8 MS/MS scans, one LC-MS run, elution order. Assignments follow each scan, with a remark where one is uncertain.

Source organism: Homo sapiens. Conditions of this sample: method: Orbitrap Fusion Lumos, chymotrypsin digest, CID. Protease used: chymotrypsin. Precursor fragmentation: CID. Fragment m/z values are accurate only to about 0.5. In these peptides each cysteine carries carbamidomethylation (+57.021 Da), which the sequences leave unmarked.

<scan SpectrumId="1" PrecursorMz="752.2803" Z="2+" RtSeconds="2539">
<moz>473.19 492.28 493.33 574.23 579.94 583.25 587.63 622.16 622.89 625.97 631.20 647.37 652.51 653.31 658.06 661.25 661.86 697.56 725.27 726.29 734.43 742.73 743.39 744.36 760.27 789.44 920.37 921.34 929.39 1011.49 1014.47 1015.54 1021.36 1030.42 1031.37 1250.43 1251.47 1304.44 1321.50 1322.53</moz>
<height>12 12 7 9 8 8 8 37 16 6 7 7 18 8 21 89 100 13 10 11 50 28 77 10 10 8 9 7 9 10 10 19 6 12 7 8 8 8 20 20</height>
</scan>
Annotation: y5 = 583.25; y8 = 929.39; y9 = 1030.42; b4 = 473.19; b5 = 574.23; b6 = 631.20; b7 = 760.27; b8 = 920.37; b9 = 1021.36; b11 = 1250.43; b12 = 1321.50; y6-H2O = 725.27; y6-NH3 = 726.29; b12-NH3 = 1304.44; p-H2O²⁺ = 742.73; b8+i = 921.34; y9+i = 1031.37; b12+i = 1322.53
Likeliest peptide: WNGDTGECTDNAY via the M+1 peak
ID confidence: 99%
Other contenders: nothing close
Chemical formula: C61H83N17O26S; Precursor neutral mass: 1502.546 Da (M+1 peak)

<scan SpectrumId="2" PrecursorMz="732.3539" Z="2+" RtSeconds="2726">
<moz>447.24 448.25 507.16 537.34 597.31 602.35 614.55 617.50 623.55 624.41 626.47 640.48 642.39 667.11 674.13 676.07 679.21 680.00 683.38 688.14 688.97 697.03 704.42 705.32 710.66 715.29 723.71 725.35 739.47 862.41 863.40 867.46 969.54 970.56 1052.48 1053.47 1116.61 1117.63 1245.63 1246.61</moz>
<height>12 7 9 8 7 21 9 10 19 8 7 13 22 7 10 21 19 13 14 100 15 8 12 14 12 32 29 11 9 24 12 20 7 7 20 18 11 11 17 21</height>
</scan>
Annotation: y6 = 739.47; y7 = 867.46; y9 = 1052.48; y11²⁺ = 640.48; y12²⁺ = 676.07; b6 = 597.31; b7 = 725.35; b9 = 969.54; b10 = 1116.61; b11 = 1245.63; b11²⁺ = 623.55; b12²⁺ = 688.14; y12-H2O²⁺ = 667.11; p-H2O²⁺ = 723.71
Likeliest peptide: LANIGQKEDFEEA
ID confidence: 99%
Other contenders: nothing close
Chemical formula: C63H98N16O24; Precursor error: -0.5 ppm; Precursor neutral mass: 1462.693 Da; Termini: one end was not made by the enzyme

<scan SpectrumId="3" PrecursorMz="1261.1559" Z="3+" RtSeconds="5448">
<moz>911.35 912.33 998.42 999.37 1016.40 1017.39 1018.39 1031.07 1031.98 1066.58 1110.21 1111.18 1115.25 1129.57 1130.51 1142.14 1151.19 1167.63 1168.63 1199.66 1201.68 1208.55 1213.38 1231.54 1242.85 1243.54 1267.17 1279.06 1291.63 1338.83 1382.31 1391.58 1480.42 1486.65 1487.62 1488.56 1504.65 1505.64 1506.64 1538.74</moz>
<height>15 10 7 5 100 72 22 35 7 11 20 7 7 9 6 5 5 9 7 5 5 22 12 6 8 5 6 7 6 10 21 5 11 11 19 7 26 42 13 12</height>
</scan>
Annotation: y18²⁺ = 1031.07; y19²⁺ = 1066.58; y20²⁺ = 1110.21; y24²⁺ = 1338.83; y25²⁺ = 1382.31; y27²⁺ = 1480.42
Likeliest peptide: ELCGDSCPVSCPSLSAPEGCESACREGCVCDAGF via the M+1 peak
ID confidence: 60%
Other contenders: nothing close
Precursor neutral mass: 3780.446 Da (M+1 peak)

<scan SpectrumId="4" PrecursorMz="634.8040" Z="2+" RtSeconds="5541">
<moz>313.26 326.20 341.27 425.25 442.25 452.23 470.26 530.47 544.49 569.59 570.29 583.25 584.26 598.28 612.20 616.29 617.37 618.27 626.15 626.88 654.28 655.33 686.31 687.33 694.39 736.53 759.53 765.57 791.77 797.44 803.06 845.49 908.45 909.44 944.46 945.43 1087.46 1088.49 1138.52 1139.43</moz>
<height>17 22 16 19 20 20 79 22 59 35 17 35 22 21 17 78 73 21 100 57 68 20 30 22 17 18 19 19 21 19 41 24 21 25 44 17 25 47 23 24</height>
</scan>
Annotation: y6 = 686.31; b3 = 341.27; b4 = 470.26; b5 = 583.25; b8 = 908.45; b4-H2O = 452.23; a3 = 313.26; a4 or y4-H2O = 442.25; p-H2O²⁺ = 626.15
Likeliest peptide: QPDELPEVDNL
ID confidence: 75%
Other contenders: nothing close
Precursor neutral mass: 1267.593 Da

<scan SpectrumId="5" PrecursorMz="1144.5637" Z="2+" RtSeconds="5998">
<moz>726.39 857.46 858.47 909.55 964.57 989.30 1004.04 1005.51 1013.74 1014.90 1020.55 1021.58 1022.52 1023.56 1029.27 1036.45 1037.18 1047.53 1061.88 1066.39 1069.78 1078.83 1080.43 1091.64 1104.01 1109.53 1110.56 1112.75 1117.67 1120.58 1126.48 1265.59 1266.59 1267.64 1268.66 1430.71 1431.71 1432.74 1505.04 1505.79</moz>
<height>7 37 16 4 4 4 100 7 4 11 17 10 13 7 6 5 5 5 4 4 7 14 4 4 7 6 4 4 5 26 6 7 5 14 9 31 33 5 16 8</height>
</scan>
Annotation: y8 = 857.46; y9 = 1020.55; y12 = 1265.59; b8 = 909.55; b9 = 1022.52; b10 = 1109.53; b12 = 1267.64; b13 = 1430.71; b20²⁺ = 1078.83; b9-NH3 = 1005.51; y8+i = 858.47; y9+i = 1021.58; b9+i = 1023.56; b10+i = 1110.56; y12+i = 1266.59; b12+i = 1268.66; b13+i = 1431.71
Likeliest peptide: YFGKLDGQISSAYPSQEGQVL via the M+1 peak
ID confidence: 95%
Other contenders: nothing close
Chemical formula: C103H155N25O34; Precursor neutral mass: 2287.113 Da (M+1 peak)

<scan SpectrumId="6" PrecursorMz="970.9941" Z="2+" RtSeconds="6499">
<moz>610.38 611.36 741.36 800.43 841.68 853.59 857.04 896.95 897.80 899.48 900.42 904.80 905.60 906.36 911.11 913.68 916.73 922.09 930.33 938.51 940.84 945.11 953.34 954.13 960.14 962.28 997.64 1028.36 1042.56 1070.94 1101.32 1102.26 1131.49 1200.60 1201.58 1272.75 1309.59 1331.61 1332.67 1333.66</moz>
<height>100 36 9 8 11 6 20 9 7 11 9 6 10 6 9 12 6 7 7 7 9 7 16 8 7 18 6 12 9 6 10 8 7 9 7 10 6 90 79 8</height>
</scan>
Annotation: y6 = 610.38; y7 = 741.36; y9 = 913.68; y10 = 1042.56; b7 = 800.43; b8 = 899.48; b11 = 1200.60; b12 = 1331.61; b16²⁺ = 841.68; b17²⁺ = 905.60; p-H2O²⁺ = 962.28; y6+i = 611.36; b11+i = 1201.58; b12+i = 1332.67
Likeliest peptide: RQDTEGLVEATMPPGVQL
ID confidence: 90%
Other contenders: nothing close
Chemical formula: C82H137N23O29S; Precursor error: +3.3 ppm; Precursor neutral mass: 1939.974 Da; Termini: one end was not made by the enzyme

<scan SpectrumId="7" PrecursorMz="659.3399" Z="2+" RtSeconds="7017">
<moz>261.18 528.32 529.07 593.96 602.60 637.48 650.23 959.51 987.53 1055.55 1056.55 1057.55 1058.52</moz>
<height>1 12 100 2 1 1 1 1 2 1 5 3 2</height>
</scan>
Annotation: b9 = 987.53; y10-H2O = 1055.55; y10-NH3 = 1056.55; y10-H2O²⁺ = 528.32; y10-NH3+i = 1057.55
Likeliest peptide: MIGSVEEQLAQL
ID confidence: 60%
Other contenders: nothing close
Precursor neutral mass: 1316.665 Da

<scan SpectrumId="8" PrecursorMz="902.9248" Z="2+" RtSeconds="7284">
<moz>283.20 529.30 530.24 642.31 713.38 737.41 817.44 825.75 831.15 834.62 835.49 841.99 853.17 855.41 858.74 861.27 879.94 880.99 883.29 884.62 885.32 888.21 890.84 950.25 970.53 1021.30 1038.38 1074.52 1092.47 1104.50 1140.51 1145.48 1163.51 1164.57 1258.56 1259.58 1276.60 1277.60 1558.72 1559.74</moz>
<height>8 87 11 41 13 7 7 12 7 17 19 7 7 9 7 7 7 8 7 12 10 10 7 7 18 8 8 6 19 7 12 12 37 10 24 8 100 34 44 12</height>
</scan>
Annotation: y5 = 529.30; y6 = 642.31; y7 = 713.38; y9 = 855.41; y10 = 970.53; y12 = 1140.51; b8 = 835.49; b9 = 950.25; b10 = 1021.30; b11 = 1092.47; b12 = 1163.51; b13 = 1276.60; b16 = 1558.72; b8-H2O = 817.44; b11-H2O = 1074.52; b12-H2O = 1145.48; b13-H2O = 1258.56; y5+i = 530.24; b12+i = 1164.57; b13-H2O+i = 1259.58; b13+i = 1277.60; b16+i = 1559.74
Likeliest peptide: SYGDEIGLDAAALPGQPM
ID confidence: 90%
Other contenders: nothing close
Chemical formula: C78H121N19O28S; Precursor error: +0.1 ppm; Precursor neutral mass: 1803.835 Da; Termini: one end was not made by the enzyme